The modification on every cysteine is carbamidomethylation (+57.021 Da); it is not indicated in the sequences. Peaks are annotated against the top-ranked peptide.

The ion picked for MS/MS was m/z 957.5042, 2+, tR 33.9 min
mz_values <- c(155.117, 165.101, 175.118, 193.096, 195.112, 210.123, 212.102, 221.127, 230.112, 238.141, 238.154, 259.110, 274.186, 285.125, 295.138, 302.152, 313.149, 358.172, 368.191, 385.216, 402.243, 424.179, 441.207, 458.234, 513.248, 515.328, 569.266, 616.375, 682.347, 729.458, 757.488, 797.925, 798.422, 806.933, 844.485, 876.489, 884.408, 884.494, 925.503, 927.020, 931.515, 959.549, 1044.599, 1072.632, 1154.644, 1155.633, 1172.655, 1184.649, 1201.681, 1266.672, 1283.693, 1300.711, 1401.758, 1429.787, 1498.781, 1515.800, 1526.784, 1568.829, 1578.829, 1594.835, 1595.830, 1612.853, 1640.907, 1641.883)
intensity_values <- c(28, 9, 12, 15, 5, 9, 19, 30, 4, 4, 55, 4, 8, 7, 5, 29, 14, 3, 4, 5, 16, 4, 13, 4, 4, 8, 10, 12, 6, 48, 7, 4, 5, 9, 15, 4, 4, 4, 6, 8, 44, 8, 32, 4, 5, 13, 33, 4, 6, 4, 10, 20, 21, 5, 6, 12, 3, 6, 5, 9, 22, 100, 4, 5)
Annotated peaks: 175.12 is y1; 274.19 is y2; 402.24 is y3; 515.33 is y4; 616.38 is y5; 729.46 is y6; 844.49 is y7; 931.52 is y8; 1044.60 is y9; 1172.66 is y10; 1300.71 is y11; 1401.76 is y12; 1515.80 is y13; 1612.85 is y14; 806.93 is y14^2; 302.15 is b2; 513.25 is b4; 385.22 is y3-17; 1154.64 is y10-18; 1155.63 is y10-17; 1283.69 is y11-17; 1498.78 is y13-17; 1594.84 is y14-18; 1595.83 is y14-17; 797.93 is y14-18^2; 798.42 is y14-17^2; 285.13 is b2-17; 212.10 is internal PN; 230.11 is internal TQ; 295.14 is internal PNT-18; 313.15 is internal PNT; 358.17 is internal TQQ; 441.21 is internal PNTQ; 569.27 is internal PNTQQ; 682.35 is internal PNTQQL
Best candidate: (ac)-MKPNTQQLSDLTIQVR - 90%; or MK(ac)PNTQQLSDLTIQVR - 10%
Modified residues: acetylation on the N-terminus | Monoisotopic mass: 1913.0040 Da | Mass error: -5.3 ppm | Intensity explained: 69% | Order taken from the database: M1-K2

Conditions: The sample originates from Flavobacterium johnsoniae UW101. Sample conditions: strain: UW101; material: soluble fraction; extract: SDS-PAGE gel bands, trypsin digest. Digestion: trypsin. The data come from Orbitrap Fusion Lumos.